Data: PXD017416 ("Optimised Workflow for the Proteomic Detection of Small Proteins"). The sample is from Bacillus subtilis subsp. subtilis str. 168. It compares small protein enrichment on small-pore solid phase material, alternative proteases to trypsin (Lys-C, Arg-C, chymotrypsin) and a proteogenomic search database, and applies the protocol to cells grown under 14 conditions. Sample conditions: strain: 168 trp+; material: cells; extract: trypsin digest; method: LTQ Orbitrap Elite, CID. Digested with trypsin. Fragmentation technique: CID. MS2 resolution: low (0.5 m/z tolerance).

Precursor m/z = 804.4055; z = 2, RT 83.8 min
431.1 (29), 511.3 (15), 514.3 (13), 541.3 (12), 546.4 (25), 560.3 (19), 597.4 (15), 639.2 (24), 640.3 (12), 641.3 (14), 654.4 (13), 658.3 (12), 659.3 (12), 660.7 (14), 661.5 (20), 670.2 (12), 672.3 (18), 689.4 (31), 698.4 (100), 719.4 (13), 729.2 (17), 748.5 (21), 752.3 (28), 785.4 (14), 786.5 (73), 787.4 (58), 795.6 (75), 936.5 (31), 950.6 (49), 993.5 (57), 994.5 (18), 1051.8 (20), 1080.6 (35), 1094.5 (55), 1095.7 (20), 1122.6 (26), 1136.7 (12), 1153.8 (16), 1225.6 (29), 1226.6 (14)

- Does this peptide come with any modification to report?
  No.

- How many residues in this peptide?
  The peptide is 17 residues long.

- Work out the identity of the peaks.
  y6: 546.4
y7: 661.5
y8: 748.5
y10: 936.5
y11: 993.5
y12: 1094.5
y13: 1225.6
y15++: 719.4
b5: 514.3
b7: 672.3
b6-H2O: 597.4
b7-H2O: 654.4
b8-H2O: 785.4
precursor-H2O++: 795.6
y11 M+1: 994.5
y12 M+1: 1095.7
y13 M+1: 1226.6

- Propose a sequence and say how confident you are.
  VAVIMTGMGSDGTAGLK (high)

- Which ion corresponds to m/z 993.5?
  That peak, m/z 993.5, is y11: the last 11 residues (GMGSDGTAGLK), charge 1+.

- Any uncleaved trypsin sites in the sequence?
  No missed sites.

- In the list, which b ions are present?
  b5 and b7.